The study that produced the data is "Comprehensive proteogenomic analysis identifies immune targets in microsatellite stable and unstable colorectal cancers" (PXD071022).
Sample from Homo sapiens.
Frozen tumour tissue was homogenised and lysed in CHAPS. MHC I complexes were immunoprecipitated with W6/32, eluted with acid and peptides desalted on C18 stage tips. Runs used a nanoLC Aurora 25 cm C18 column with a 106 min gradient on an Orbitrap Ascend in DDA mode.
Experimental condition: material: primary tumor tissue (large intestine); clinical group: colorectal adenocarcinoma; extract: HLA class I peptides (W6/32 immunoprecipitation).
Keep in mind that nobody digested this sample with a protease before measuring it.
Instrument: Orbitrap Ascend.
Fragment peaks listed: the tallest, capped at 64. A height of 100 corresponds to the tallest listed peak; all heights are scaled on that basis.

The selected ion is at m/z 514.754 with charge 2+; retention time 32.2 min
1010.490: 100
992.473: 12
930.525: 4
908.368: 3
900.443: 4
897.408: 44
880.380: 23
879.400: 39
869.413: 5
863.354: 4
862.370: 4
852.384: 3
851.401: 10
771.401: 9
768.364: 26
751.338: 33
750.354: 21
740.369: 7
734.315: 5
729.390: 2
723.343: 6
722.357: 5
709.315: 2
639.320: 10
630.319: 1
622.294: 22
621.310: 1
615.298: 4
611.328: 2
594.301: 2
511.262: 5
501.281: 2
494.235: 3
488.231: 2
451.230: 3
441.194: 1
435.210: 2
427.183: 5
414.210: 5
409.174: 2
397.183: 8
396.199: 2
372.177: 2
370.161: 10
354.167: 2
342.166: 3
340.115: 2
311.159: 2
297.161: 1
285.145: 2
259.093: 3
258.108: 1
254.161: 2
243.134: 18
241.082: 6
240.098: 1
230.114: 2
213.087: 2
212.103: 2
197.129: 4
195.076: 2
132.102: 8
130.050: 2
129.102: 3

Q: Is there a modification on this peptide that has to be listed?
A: No, none to report.

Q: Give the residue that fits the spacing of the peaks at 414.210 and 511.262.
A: The gap equals 97.052 and corresponds to proline (P), which has a residue mass of 97.053.

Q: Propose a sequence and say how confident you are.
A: QERPQEEL (confidence 0.99)

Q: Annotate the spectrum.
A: 897.408 b7 | 879.400 b7-18 | 751.338 b6-17 | 768.364 b6 | 880.380 b7-17 | 622.294 b5-17 | 750.354 b6-18 | 243.134 y2-18 | 639.320 b5 | 771.401 y6 | 397.183 b3-17 | 132.102 y1 | 740.369 a6 | 241.082 b2-17 | 869.413 a7 | 414.210 b3 | 511.262 b4 | 900.443 y7 | 615.298 y5 | 259.093 EE internal | 494.235 b4-17 | 396.199 b3-18 | 372.177 y3-18 | 611.328 a5 | 254.161 RP internal | 311.159 b5-18^2+ | 230.114 a2 | 258.108 b2 | 240.098 b2-18 | 621.310 b5-18

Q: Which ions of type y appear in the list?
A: y1, y5, y6 and y7.

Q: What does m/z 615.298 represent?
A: The peak at m/z 615.298 is the ion y5, which here means the last 5 residues (PQEEL), charge 1+.

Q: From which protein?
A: Low-density lipoprotein receptor-related protein 11 (LRP11, Q86VZ4), residues 68 to 75.

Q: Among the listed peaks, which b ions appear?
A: b2, b3, b4, b5, b6 and b7.